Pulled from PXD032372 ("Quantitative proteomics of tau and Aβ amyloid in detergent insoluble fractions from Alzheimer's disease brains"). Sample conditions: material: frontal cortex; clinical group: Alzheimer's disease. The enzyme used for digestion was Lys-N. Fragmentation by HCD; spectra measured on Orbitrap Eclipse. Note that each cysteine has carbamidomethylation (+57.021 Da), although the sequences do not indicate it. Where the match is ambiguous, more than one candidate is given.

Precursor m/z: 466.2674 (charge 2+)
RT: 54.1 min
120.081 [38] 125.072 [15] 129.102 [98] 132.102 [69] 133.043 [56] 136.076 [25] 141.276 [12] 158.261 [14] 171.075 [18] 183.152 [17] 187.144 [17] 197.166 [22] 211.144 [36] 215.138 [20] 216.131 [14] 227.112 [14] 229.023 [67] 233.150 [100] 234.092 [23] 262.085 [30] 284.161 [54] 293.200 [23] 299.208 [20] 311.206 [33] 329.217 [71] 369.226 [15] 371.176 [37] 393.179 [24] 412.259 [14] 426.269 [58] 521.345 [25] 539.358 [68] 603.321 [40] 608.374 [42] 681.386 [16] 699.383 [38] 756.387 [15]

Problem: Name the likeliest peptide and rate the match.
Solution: KSIPICTL
ID confidence: 99%

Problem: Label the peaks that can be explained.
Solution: y2+ at 233.150, b3+ at 329.217, y1+ at 132.102, b5+ at 539.358, b4+ at 426.269, imm(C(cam)) at 133.043, y5+ at 603.321, b6+ at 699.383, internal PIC at 371.176, internal IP at 211.144, b3-H2O+ at 311.206, internal CT at 262.085, b5-H2O+ at 521.345, y3+ at 393.179, internal CT-CO at 234.092, y2-H2O+ at 215.138, b6-H2O+ at 681.386, b2+ at 216.131

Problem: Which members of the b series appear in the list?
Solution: b2, b3, b4, b5 and b6.